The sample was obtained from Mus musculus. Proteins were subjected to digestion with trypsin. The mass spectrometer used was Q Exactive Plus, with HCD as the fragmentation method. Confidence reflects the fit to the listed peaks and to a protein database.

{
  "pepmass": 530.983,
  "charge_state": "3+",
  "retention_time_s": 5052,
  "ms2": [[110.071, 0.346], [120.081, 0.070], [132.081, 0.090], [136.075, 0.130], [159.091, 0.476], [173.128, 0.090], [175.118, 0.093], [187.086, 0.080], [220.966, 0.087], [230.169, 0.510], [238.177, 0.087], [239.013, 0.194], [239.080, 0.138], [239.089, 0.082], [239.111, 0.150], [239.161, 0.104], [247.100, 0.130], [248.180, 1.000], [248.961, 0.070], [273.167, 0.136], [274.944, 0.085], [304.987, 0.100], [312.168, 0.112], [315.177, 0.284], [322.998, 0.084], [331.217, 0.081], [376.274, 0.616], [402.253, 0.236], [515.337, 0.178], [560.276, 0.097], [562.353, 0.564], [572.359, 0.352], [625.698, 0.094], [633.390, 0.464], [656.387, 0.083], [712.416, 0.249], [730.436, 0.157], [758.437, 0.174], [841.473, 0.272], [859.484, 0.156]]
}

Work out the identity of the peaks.
376.274 y1+ +K(tmt)
562.353 y2+ +W
633.390 y3+ +A
331.217 b1+ +(tmt)-T
402.253 b2+ +A
515.337 b3+ +L
572.359 b4+ +G
758.437 b5+ +W
859.484 b6+ +T
273.167 y2-NH3++
841.473 b6-H2O+
159.091 Imm-W
230.169 cleaved tag

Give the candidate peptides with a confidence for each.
{"(tmt)-TALGWTVAWK(tmt)": 0.99}